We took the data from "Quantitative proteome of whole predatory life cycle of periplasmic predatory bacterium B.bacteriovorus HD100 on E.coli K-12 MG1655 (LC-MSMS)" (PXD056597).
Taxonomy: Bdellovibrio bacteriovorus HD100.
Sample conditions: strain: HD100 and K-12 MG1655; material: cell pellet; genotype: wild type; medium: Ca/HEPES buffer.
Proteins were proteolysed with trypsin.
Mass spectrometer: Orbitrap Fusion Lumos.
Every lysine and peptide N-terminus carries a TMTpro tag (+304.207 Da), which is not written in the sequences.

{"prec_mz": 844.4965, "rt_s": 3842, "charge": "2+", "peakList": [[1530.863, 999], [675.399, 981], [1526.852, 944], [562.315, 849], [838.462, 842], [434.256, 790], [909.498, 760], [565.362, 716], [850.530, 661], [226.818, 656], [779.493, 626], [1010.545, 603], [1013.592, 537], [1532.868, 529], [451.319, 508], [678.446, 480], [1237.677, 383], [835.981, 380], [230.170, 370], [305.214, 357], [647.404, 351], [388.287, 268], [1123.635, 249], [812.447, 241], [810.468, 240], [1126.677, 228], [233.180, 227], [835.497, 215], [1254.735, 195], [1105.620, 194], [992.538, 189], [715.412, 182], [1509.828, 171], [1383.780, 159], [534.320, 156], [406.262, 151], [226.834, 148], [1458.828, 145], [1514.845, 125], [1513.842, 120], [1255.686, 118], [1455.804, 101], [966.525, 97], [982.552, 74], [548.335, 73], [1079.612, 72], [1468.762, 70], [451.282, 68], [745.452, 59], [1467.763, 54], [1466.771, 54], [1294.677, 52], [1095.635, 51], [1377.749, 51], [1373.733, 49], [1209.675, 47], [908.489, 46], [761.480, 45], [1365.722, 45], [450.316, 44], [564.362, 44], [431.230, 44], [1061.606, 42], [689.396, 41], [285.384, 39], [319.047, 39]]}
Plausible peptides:
#1 EQLYATLNK: confident
Modifications: only the fixed ones
Calculated mass: 1686.9802 Da
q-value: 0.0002
From protein: Phosphatidylglycerol--prolipoprotein diacylglyceryl transferase (lgt, P60967)
Protein positions: 214-222
Observed mass: 1686.978 Da
Annotated peaks: 305.214 = cleaved tag; 406.262 = a1; 434.256 = b1; 451.319 = y1; 534.320 = a2; 548.335 = y2-NH3; 562.315 = b2; 565.362 = y2; 647.404 = a3; 675.399 = b3; 678.446 = y3; 761.480 = y4-H2O; 779.493 = y4; 810.468 = a4; 835.497 = p-H2O^2; 835.981 = p-NH3^2; 838.462 = b4; 850.530 = y5; 909.498 = b5; 982.552 = a6; 992.538 = b6-H2O; 1010.545 = b6; 1013.592 = y6; 1095.635 = a7; 1105.620 = b7-H2O; 1123.635 = b7; 1126.677 = y7; 1209.675 = a8; 1237.677 = b8; 1254.735 = y8